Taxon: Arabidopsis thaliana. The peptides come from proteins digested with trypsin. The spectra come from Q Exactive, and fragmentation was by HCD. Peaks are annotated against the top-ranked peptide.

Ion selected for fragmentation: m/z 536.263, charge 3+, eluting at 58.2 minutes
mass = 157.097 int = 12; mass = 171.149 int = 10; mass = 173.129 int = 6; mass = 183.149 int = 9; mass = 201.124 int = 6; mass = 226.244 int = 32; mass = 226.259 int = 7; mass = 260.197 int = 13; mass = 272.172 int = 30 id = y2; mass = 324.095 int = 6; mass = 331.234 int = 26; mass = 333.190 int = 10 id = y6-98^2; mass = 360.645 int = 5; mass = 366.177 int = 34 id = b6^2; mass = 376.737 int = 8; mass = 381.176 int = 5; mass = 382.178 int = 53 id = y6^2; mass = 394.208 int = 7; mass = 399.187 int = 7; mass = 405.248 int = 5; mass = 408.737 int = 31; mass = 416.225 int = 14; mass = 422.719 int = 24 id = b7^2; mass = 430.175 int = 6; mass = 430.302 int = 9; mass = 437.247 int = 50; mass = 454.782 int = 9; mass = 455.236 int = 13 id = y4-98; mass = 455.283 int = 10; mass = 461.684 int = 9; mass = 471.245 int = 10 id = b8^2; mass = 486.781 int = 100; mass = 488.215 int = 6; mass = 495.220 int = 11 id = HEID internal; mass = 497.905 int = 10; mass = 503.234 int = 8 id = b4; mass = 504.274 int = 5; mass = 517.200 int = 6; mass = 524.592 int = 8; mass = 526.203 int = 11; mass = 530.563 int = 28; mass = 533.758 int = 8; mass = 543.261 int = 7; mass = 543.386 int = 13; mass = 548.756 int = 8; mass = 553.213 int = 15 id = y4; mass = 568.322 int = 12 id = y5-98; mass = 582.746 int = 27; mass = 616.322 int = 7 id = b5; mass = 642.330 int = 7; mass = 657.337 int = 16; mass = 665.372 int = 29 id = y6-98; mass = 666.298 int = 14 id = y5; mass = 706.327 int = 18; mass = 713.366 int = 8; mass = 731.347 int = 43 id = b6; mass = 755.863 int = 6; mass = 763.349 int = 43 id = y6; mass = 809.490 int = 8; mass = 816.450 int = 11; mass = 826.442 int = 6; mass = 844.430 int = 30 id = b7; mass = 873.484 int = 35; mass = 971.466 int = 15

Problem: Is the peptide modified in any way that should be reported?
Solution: Reportable modification: yes; phosphorylation on S11.

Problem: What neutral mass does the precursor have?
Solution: 1605.767 Da, from (m/z − 1.00728) × 3.

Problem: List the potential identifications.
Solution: VHHEIDLPLNS(ph)PR, 0.99